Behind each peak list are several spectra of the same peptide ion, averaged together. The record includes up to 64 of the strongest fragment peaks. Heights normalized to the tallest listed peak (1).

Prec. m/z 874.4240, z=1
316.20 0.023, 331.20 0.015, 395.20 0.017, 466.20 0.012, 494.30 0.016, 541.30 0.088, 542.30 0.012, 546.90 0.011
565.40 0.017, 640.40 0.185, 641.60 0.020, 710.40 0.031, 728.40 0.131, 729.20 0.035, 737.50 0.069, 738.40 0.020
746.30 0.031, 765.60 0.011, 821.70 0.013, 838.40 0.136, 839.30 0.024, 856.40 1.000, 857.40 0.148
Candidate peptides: {"HPVC(+57.02)AYK": "99%"}
Modified residues: carbamidomethylation on C4
Molecular formula: C39H59N11O10S
Calculated monoisotopic mass: 873.4167 Da
Protein match: Bifunctional polyhydroxybutyrate synthase / ABC transporter periplasmic binding protein (ydcS, P76108)
Residues: 295-301
Protein's organism: Escherichia coli
Order not fixed by the main ion series: C4-Y6
Labelled peaks:
316.20 b3-18
541.30 y4
542.30 y4 iso1
640.40 y5
641.60 y5 iso1
710.40 b6-18
728.40 b6
737.50 y6
738.40 y6 iso1
856.40 precursor-18

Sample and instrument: This sample is of Escherichia coli origin. The data were collected using CID fragmentation. MS2 resolution: low (0.5 m/z tolerance).